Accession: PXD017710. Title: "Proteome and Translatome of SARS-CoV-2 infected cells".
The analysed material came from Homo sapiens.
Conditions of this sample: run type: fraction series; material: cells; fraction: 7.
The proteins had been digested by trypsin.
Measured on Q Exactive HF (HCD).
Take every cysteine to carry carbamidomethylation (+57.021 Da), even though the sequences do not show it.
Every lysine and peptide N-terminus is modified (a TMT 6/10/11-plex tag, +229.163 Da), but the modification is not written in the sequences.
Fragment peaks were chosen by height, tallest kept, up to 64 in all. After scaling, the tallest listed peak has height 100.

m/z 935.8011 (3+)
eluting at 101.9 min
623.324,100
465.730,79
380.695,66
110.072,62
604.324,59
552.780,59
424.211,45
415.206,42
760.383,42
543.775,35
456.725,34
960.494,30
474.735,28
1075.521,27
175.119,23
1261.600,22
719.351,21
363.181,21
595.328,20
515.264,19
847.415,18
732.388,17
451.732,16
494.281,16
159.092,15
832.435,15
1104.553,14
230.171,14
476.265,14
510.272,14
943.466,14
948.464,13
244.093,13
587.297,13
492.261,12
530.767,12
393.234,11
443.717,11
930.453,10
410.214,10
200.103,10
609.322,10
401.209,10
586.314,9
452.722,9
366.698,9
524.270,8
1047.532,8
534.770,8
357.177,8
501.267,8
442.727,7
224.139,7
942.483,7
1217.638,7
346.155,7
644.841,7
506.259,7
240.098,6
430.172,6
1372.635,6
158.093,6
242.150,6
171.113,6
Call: YTEHSTVGLAQQWDQLDQLGMR [very strong]
Modified residues: only the fixed ones; Formula: C119[13C]4H190N33[15N]O39S; Calculated monoisotopic mass: 2804.3755 Da; Error: +2.1 ppm; Share of listed intensity explained: 85%; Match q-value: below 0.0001; Species: Homo sapiens; Neutral mass: 2804.381 Da; Stretches of unproven order: G20-M21
Assignments: immonium H (110.072), y_1-17 (158.093), immonium W (159.092), int(GL) (171.113), y_1 (175.119), int(AQ) (200.103), tag ion (230.171), int(QL) (242.150), int(DQ) (244.093), y_3-17 (346.155), int(DQL) (357.177), y_3 (363.181), b_4^2+ (380.695), b_1 (393.234), b_5-18^2+ (415.206), b_5^2+ (424.211), int(QWD) (430.172), b_6-18^2+ (465.730), b_6^2+ (474.735), y_4 (476.265), b_2 (494.281), b_7-18^2+ (515.264), b_7^2+ (524.270), b_8-18^2+ (543.775), b_8^2+ (552.780), y_5-17 (587.297), a_3 (595.328), y_5 (604.324), b_9^2+ (609.322), b_3 (623.324), b_10^2+ (644.841), y_6 (719.351), a_4 (732.388), b_4 (760.383), y_7 (832.435), b_5 (847.415), b_6-18 (930.453), y_8-18 (942.483), y_8-17 (943.466), b_6 (948.464), y_8 (960.494), b_7 (1047.532), y_9 (1075.521), b_8 (1104.553), b_9 (1217.638), y_10 (1261.600), y_11-17 (1372.635)